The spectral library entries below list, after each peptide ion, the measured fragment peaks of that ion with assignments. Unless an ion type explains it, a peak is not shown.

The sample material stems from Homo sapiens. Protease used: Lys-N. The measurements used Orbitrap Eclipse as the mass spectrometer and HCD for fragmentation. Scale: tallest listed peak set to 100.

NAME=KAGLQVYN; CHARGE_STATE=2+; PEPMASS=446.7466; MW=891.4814
133.060: I = 79 = y1+
136.075: I = 100 = imm. Y
235.144: I = 5 = internal VY-CO
242.150: I = 4 = internal LQ
249.655: I = 4 = b5++
263.137: I = 4 = internal VY
279.097: I = 11 = y2-NH3+
296.124: I = 16 = y2+
299.170: I = 8 = internal GLQ
370.247: I = 4 = b4+
481.277: I = 8 = b5-NH3+
498.304: I = 24 = b5+
569.376: I = 20 = a6+
580.344: I = 7 = b6-NH3+
597.370: I = 47 = b6+
732.441: I = 7 = a7+
743.413: I = 4 = b7-NH3+
760.424: I = 9 = b7+
//
P(correct): 0.99

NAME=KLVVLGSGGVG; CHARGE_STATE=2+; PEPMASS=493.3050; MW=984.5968
157.097: I = 4 = y2-H2O+
175.107: I = 12 = y2+
202.082: I = 3 = internal GSG
213.159: I = 3 = internal LV
214.118: I = 3 = y3-H2O+
259.103: I = 6 = internal GSGG
340.229: I = 10 = b7-H2O++
341.255: I = 7 = b3+
358.171: I = 8 = y5-H2O+
368.739: I = 14 = b8-H2O++
412.327: I = 4 = a4+
433.203: I = 3 = y6+
440.322: I = 13 = b4+
525.410: I = 6 = a5+
546.286: I = 3 = y7+
553.407: I = 15 = b5+
610.428: I = 8 = b6+
679.452: I = 4 = b7-H2O+
697.460: I = 4 = b7+
736.477: I = 4 = b8-H2O+
754.482: I = 5 = b8+
783.507: I = 10 = a9+
793.491: I = 10 = b9-H2O+
811.502: I = 100 = b9+
//
P(correct): 0.99